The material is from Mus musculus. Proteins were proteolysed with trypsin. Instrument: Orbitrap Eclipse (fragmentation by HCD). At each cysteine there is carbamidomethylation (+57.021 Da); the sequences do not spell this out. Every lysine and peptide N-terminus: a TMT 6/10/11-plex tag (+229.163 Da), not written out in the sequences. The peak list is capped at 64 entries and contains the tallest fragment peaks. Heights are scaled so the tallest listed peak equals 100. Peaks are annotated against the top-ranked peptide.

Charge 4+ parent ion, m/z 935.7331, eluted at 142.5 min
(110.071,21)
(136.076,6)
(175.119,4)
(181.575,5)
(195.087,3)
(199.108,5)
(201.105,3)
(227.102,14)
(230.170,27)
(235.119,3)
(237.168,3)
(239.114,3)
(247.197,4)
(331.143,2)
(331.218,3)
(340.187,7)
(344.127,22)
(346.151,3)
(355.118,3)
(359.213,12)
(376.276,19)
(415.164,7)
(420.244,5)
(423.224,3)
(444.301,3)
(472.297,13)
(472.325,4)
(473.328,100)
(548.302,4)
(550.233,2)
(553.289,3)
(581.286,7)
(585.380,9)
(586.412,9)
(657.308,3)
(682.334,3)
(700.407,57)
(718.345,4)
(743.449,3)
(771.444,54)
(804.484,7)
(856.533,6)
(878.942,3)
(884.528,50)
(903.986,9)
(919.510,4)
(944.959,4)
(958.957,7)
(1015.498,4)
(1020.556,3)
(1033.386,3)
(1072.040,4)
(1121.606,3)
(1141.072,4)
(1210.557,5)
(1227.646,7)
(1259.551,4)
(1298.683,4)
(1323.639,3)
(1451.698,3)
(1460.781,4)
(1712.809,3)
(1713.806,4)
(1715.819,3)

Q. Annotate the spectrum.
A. y1 +K 376.28; y2 +P 473.33; y2(2+) 237.17; y3 +I 586.41; y5 +SM 804.48; y6 +D 919.51; y7 +T 1020.56; y8 +T 1121.61; y11 +PEL 1460.78; b1 +E 359.21; b2 +L 472.30; b3 +L 585.38; b4 +D 700.41; b5 +A 771.44; b6 +L 884.53; b9 +PMD 1227.65; b10 +A 1298.68; b14(2+) 878.94; b15(2+) +C 958.96; b16(2+) +I 1015.50; b17(2+) +L 1072.04; a1 331.22; a2 444.30; a5 743.45; a6 856.53; internal-HG 195.09; internal-PE-CO 199.11; internal-PE 227.10; internal-HP 235.12; internal-TH 239.11; internal-GCI 331.14; internal-PEL 340.19; internal-PMD 344.13; internal-HGC 355.12; internal-PMDA 415.16; internal-PELTTD 657.31; imm(H) 110.07; imm(Y) 136.08; intact tag 230.17

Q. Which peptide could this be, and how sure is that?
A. ELLDALPMDAYTHGCILHPELTTDSMIPK
Confidence in the match: 99%

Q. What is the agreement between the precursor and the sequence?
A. -1.2 ppm, based on a calculated m/z of 935.7342.